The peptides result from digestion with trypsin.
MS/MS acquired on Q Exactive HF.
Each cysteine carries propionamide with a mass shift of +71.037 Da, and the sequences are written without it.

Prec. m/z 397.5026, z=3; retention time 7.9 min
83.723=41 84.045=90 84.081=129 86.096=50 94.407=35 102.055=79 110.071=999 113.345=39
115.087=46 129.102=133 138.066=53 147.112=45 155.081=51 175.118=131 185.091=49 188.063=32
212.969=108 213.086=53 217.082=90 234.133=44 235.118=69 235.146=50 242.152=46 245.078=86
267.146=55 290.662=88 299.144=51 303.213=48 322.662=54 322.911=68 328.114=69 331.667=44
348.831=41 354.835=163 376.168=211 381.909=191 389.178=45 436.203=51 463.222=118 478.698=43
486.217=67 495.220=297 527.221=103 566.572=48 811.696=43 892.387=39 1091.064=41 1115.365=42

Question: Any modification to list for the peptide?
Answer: The answer is yes: oxidation on M6 and oxidation on M7.

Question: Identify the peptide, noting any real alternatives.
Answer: HPDDEM[Oxidation]M[Oxidation]KR [99%]

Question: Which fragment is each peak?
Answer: 110.071 imm H | 495.220 y8-CH4SO^2 | 376.168 p-CH4SO^3 | 175.118 y1 | 84.081 imm K-NH3 | 527.221 y8^2 | 84.045 imm E-H2O | 102.055 imm E | 328.114 internal-PDD | 235.118 b2 | 267.146 y4-CH4SO^2 | 299.144 y4^2 | 303.213 y2 | 478.698 y7^2

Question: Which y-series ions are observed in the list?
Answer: y1, y2, y4, y7 and y8.